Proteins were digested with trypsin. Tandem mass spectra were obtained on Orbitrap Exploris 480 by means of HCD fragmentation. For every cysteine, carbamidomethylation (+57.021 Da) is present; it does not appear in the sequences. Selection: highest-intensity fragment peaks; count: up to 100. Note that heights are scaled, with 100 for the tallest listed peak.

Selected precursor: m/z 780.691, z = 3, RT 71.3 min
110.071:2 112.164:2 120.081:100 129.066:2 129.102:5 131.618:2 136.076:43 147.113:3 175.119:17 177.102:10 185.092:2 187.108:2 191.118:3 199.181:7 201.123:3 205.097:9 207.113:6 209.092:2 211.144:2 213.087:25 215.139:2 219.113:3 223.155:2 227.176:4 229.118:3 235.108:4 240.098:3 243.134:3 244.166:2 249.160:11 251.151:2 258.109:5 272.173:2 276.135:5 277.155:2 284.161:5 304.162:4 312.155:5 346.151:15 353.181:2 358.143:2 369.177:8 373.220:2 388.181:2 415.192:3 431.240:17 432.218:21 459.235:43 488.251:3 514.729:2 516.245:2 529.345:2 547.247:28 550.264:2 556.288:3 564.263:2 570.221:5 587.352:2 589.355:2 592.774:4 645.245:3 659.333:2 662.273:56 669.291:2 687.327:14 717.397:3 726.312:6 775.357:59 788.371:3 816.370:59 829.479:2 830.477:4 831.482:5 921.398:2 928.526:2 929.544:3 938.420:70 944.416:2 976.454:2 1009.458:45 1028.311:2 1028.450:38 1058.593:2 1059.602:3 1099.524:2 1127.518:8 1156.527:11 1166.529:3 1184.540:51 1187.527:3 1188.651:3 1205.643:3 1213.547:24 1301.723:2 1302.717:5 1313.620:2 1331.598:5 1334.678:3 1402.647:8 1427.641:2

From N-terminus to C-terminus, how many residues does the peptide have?
20 amino acid residues.

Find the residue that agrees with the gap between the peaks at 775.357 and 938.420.
The distance between the peaks is 163.063, which fits the residue mass of tyrosine (Y), 163.063.

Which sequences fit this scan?
[Gln->pyro-Glu]-QPHLPMEPDVGFAYIDDQER
Reliability: very strong
Also possible: none in contention

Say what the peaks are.
120.081 (imm. F); 938.420 (y7); 775.357 (y6); 816.370 (b7); 662.273 (y5); 1184.540 (b11); 1009.458 (y8); 459.235 (b4); 136.076 (imm. Y); 1028.450 (b9); 547.247 (y4); 213.087 (internal PD); 1213.547 (y10); 432.218 (y3); 431.240 (a4); 175.119 (y1); 346.151 (b3); 687.327 (b6); 249.160 (internal YI-CO); 1156.527 (y9); 177.102 (internal GF-CO); 205.097 (internal GF); 1127.518 (b10); 1402.647 (b13); 369.177 (internal PDVG); 207.113 (internal AY-CO); 276.135 (internal GFA); 1331.598 (b12); 312.155 (internal PDV); 258.109 (internal QE); 570.221 (internal PMEPD); 592.774 (b11++); 304.162 (y2); 235.108 (internal AY); 556.288 (b5); 229.118 (internal ID); 201.123 (internal ID-CO); 240.098 (internal QE-H2O); 788.371 (a7); 191.118 (internal FA-CO); 415.192 (y3-NH3); 645.245 (y5-NH3); 1166.529 (b11-H2O); 219.113 (internal FA); 564.263 (b10++); 110.071 (imm. H); 277.155 (internal YI); 251.151 (internal HL); 514.729 (b9++); 358.143 (internal PME); 669.291 (internal PMEPDV); 185.092 (internal PD-CO); 659.333 (a6); 209.092 (b2); 516.245 (internal PDVGF); 223.155 (internal HL-CO); 1099.524 (a10); 388.181 (y6++); 211.144 (internal LP); 1427.641 (y12); 921.398 (y7-NH3)

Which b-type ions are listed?
b2, b3, b4, b5, b6, b7, b9, b10, b11, b12 and b13.

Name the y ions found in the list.
y1, y2, y3, y4, y5, y6, y7, y8, y9, y10 and y12.